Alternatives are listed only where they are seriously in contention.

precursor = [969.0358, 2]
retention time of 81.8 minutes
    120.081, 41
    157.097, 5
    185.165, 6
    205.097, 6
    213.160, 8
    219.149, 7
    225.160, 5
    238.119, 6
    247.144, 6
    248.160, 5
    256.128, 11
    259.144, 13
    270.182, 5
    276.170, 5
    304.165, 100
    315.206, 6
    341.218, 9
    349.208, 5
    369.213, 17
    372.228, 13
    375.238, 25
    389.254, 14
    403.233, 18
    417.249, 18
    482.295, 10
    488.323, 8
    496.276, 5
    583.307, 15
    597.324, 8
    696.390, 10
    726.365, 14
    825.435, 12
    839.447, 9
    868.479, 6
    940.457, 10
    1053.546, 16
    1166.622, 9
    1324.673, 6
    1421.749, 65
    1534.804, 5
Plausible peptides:
* VGFVLPSAIIN(deam)EISFTTK, probability 99%
Modifications: deamidation on N11
Molecular formula: C91H145N19O27
Calculated mass: 1936.0557 Da
Mass error: +0.7 ppm
Backbone bonds with an ion: 13 of 17
Residues the ladder does not order: V1-G2, P6-A8, T17-K18
Annotated peaks: 120.081 (F immonium); 157.097 (b2); 185.165 (internal VL-CO); 205.097 (internal GF); 213.160 (internal VL); 219.149 (internal FV-CO); 238.119 (internal PSA-H2O); 247.144 (internal FV); 248.160 (y2); 256.128 (internal PSA); 276.170 (a3); 304.165 (b3); 349.208 (y3); 369.213 (internal LPSA); 375.238 (a4); 403.233 (b4); 417.249 (internal GFVL); 482.295 (internal PSAII); 496.276 (y4); 583.307 (y5); 597.324 (internal PSAIIN(deam)); 696.390 (y6); 825.435 (y7); 940.457 (y8); 1053.546 (y9); 1166.622 (y10); 1421.749 (y13)

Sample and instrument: Sample source (organism): Homo sapiens. Protein digestion was performed with trypsin. Fragmentation type: HCD.